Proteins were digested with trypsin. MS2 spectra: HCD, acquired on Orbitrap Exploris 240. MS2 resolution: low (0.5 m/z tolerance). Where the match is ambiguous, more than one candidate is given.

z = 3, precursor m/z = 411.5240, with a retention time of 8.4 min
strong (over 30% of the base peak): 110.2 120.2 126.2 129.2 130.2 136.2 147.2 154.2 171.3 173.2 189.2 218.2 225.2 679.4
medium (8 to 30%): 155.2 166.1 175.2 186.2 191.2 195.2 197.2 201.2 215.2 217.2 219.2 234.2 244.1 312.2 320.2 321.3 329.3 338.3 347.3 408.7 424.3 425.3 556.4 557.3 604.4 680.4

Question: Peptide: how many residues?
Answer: It contains 11 residues.

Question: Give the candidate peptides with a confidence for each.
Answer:
1. SELSHSMNEAK | near certain

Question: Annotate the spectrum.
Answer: immonium H 110.2; y1-H2O 129.2; y1 147.2; a2 189.2; y2-NH3 201.2; b2 217.2; y2 218.2; b3-H2O or b6-H2O(2+) 312.2; b6(2+) 321.3; y3-H2O 329.3; y3 347.3; y7(2+) 408.7; y6 679.4; y6 iso1 680.4

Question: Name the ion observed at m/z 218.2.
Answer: Peak at m/z 218.2, assigned y2: the last 2 residues (AK), charge 1+.

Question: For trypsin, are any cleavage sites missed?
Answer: None were missed.

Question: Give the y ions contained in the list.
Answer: y1, y2, y3, y6 and y7.

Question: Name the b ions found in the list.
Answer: b2 and b6.